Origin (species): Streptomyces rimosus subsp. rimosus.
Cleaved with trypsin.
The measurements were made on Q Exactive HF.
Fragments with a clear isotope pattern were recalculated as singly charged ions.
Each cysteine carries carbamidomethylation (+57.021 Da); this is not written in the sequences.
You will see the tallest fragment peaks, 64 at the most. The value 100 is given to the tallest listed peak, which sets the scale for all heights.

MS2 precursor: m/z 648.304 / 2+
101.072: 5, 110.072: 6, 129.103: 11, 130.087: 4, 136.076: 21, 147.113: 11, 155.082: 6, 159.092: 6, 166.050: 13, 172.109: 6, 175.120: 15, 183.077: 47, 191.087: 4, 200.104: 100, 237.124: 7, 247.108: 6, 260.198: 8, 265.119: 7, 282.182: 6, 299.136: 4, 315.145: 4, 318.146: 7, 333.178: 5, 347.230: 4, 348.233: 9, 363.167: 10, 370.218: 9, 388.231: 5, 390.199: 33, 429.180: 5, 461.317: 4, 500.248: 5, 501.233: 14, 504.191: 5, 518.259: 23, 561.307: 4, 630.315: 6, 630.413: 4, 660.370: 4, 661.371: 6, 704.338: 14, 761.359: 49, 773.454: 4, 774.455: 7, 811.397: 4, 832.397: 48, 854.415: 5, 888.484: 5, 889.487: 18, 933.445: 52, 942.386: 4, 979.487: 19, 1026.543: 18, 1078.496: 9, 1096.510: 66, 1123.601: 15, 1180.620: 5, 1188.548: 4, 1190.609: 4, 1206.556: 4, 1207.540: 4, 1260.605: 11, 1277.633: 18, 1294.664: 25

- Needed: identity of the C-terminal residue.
  Lysine (K)

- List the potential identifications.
  1. AQYTAGWQGGEK | secure, 99%

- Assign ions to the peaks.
  101.072: Q immonium
129.103: y1-H2O
130.087: y1-NH3
136.076: Y immonium
147.113: y1
159.092: W immonium
172.109: a2
183.077: b2-NH3
200.104: b2
237.124: int(YT-CO)
247.108: int(YT-H2O)
265.119: int(YT)
315.145: int(WQ)
333.178: y3
363.167: b3
390.199: y4
500.248: y5-H2O
501.233: y5-NH3
518.259: y5
704.338: y6
761.359: y7
832.397: y8
933.445: y9
1078.496: y10-H2O
1096.510: y10
1206.556: y11-H2O
1207.540: y11-NH3

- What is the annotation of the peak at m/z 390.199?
  m/z 390.199 is identified as y4, representing the last 4 residues (GGEK), charge 1+.

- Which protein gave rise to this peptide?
  Glucose-6-phosphate 1-dehydrogenase (zwf, A0ABY3ZA83), residues 306 to 317.